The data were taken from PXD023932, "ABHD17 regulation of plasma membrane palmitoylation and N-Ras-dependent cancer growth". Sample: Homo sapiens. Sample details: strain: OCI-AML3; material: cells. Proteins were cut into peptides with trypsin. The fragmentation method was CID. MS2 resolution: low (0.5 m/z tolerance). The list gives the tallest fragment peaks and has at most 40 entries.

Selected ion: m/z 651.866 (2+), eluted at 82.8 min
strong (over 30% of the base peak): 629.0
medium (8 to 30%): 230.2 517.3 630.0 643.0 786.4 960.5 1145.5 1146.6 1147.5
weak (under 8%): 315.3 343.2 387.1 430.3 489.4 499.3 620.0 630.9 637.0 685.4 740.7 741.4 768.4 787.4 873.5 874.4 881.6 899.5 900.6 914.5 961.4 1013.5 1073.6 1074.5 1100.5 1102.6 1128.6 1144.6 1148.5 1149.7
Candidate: [TMT6plex]-LSSPATLNS[Formyl]R
Estimated probability: 85%
Modifications: a TMT 6/10/11-plex tag on the N-terminus and formylation on S9
Molecular formula: C52[13C]4H96N15[15N]O19
Calculated monoisotopic mass: 1301.7142 Da
Cleavages seen: 7 of 9
Taxon: Sus scrofa
Annotation: 960.5 = y9; 786.4 = y7; 643.0 = prec-18(2+); 517.3 = b3 or y4; 961.4 = y9 13C; 343.2 = b1; 873.5 = y8; 430.3 = b2; 787.4 = y7 13C; 899.5 = b7; 315.3 = a1; 685.4 = b5; 1013.5 = b8; 1128.6 = b9; 489.4 = a3; 387.1 = y3-17; 881.6 = b7-18; 900.6 = b7 13C; 874.4 = y8 13C